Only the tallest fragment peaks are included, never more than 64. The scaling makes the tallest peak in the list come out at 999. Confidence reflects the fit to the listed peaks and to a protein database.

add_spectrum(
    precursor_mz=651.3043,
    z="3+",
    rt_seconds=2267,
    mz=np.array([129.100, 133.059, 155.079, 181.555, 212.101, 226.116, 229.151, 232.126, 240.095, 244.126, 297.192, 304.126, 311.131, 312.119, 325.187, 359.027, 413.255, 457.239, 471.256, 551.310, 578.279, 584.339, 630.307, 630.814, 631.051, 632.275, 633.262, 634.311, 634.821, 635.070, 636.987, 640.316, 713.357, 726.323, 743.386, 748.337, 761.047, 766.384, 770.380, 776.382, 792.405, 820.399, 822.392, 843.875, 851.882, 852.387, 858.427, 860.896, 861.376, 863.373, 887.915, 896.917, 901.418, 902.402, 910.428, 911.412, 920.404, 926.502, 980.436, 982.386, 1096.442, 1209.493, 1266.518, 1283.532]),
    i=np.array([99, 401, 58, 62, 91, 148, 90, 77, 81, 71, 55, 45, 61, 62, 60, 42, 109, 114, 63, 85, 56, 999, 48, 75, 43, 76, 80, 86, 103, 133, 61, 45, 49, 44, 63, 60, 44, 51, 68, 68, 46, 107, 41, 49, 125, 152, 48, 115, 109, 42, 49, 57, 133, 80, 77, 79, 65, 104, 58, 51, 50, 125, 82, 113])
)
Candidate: INSRYWC(+57.02)NDGKTPGAVN
ID confidence: 0.99
Calculated mass: 1950.9006 Da
Explained intensity: 35%
Backbone bonds with an ion: 9 of 16
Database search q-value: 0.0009
Neutral mass: 1950.891 Da
Residues the ladder does not order: I1-R4, Y5-W6, K11-T12, P13-A15
Matched peaks: 133.059 y1, 226.116 PGA internal, 232.126 y2, 325.187 PGAV internal, 457.239 y5, 471.256 b4, 743.386 y8, 748.337 b12²⁺, 792.405 a6, 820.399 b6, 851.882 b15-H2O²⁺, 852.387 b15-NH3²⁺, 858.427 y9, 860.896 b15²⁺, 901.418 b16-H2O²⁺, 910.428 b16²⁺, 911.412 y16-NH3²⁺, 980.436 b7, 1209.493 b9, 1266.518 b10

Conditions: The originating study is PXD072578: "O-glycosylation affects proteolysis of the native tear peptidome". The sample was prepared from Homo sapiens. Experimental condition: material: tear fluid; extract: endogenous peptides (10 kDa filtrate). The peptides were measured without protease digestion. These are HCD spectra acquired on Orbitrap Eclipse.